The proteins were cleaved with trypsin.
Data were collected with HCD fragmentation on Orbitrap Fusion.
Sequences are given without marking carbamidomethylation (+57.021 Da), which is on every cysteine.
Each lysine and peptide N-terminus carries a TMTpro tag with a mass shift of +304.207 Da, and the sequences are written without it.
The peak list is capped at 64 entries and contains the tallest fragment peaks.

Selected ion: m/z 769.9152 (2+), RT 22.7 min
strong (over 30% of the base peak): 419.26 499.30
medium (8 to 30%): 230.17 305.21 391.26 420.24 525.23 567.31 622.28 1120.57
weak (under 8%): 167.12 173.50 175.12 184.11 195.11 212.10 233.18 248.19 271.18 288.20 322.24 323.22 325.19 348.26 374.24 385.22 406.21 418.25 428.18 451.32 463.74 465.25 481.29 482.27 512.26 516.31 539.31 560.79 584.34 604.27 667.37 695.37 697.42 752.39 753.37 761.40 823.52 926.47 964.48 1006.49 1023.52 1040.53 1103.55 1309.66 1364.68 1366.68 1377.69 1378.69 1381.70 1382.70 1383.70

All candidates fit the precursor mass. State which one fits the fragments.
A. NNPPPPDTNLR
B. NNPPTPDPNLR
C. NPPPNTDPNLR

C
How many b and y ions match? 5 for A, 7 for B and 12 for C.

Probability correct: 0.99
Peak annotations: y1 175.12; y2 288.20; y4 499.30; y8 926.47; y8++ 463.74; y9 1023.52; y9++ 512.26; y10 1120.57; y10++ 560.79; b1 419.26; b2 516.31; b7 1040.53; y2-NH3 271.18; y3-NH3 385.22; y4-H2O 481.29; y4-NH3 482.27; y7-H2O++ 406.21; y9-NH3 1006.49; y10-NH3 1103.55; a1 391.26; precursor-NH3++ 761.40; int. PP-CO 167.12; int. PN-CO 184.11; int. PP 195.11; int. PN 212.10; int. PNL 325.19; int. PNTD 428.18; int. PPNTD 525.23; int. PPPNTD 622.28; whole tag 305.21